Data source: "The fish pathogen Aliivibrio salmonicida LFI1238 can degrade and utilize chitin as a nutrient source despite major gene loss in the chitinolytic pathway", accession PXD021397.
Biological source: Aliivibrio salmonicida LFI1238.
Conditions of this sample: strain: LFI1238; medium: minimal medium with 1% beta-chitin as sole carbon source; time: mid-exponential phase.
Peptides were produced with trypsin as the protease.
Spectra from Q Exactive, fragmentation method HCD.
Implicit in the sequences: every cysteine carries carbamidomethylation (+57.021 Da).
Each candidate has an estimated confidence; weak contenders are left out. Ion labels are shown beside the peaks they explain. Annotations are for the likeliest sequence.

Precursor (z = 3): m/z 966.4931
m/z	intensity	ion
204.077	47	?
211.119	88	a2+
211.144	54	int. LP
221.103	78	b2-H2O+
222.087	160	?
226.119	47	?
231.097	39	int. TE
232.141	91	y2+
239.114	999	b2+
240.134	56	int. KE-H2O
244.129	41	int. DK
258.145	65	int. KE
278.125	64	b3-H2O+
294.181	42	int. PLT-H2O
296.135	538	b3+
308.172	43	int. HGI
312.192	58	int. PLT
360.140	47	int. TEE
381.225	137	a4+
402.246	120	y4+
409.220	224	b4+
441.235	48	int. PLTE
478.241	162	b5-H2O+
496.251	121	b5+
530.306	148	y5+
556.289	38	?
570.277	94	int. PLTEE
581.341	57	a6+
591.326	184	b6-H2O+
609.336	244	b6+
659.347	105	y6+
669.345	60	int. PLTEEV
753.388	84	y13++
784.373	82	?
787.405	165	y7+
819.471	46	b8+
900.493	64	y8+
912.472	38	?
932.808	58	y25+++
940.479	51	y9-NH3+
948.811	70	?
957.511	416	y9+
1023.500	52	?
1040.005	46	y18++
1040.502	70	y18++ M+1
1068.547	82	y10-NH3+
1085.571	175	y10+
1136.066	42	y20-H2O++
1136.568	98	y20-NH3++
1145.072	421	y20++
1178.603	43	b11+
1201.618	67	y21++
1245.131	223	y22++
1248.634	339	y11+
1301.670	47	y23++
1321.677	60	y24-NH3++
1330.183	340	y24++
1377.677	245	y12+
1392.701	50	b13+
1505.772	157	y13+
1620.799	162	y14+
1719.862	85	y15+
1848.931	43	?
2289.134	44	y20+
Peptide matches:
1. THGISLPLTEEVDKEYQGLQEQGLGR (prob. 99%)
Modifications: none | Theoretical neutral mass: 2896.4567 Da | Mass error: +0.3 ppm | Explained intensity: 93% | Backbone bonds with an ion: 20 of 25 | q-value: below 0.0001 | Organism: Aliivibrio salmonicida | Order taken from the database: P7-L8, T9-E11, G23-L24, G25-R26